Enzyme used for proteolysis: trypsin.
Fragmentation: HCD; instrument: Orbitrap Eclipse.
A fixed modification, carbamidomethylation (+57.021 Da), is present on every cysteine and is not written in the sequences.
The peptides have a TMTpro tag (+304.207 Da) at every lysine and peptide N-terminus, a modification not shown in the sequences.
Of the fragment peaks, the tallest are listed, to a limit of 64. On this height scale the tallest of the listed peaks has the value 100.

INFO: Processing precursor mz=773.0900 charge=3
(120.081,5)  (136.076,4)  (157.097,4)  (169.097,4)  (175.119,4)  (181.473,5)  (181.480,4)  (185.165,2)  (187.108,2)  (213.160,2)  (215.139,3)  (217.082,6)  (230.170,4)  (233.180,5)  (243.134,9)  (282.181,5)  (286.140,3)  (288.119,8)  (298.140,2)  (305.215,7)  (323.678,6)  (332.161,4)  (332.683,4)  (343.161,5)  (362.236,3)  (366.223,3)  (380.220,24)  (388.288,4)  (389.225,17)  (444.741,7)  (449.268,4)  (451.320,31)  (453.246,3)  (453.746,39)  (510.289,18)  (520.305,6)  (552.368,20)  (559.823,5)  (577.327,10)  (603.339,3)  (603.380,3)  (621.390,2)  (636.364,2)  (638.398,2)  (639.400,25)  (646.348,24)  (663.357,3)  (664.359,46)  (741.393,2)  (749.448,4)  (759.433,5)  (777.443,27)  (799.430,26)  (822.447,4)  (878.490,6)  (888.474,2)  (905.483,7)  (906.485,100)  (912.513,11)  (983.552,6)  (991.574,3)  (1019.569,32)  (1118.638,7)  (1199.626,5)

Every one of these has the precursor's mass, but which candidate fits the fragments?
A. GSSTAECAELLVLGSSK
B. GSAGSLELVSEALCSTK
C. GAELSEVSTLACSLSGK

Option B. Matches among the b and y ions: 3 for A, 16 for B and 4 for C.

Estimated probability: 0.99
Fragment ions: internal-VS-H2O = 169.097, internal-LV-CO = 185.165, internal-VS = 187.108, internal-LV = 213.160, internal-LE-CO = 215.139, internal-SE = 217.082, internal-LE = 243.134, internal-SEA = 288.119, whole tag = 305.215, b1+ = 362.236, b2+ = 449.268, y1+ = 451.320, b3+ = 520.305, y2+ = 552.368, b4+ = 577.327, y3-H2O+ = 621.390, a5+ = 636.364, y3+ = 639.400, b5-H2O+ = 646.348, b5+ = 664.359, a6+ = 749.448, b6-H2O+ = 759.433, b6+ = 777.443, y4+ = 799.430, a7+ = 878.490, b7-H2O+ = 888.474, b7+ = 906.485, y5+ = 912.513, y6+ = 983.552, a8+ = 991.574, b8+ = 1019.569, b9+ = 1118.638, y8+ = 1199.626